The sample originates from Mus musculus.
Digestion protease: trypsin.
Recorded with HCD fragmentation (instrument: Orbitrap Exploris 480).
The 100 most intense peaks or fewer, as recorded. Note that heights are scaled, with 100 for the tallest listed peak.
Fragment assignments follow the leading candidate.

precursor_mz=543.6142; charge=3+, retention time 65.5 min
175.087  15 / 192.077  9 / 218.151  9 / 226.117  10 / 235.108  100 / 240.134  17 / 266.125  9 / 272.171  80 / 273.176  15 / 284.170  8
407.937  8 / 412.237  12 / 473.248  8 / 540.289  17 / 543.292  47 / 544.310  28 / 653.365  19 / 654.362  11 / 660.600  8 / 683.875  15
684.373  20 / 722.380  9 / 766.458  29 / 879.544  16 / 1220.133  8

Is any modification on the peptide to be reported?
The answer is no.

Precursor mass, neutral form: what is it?
By the relation M = (m/z − 1.00728) × 3, M is 1627.821 Da.

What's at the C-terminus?
Lysine, i.e. K.

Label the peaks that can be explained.
235.108 a2, 266.125 int(QH), 412.237 y3, 540.289 y4, 653.365 y5, 654.362 y5 M+1, 683.875 y11++, 684.373 y11++ M+1, 766.458 y6, 879.544 y7

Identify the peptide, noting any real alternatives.
DFDDEKILIQHQK
Confidence: confident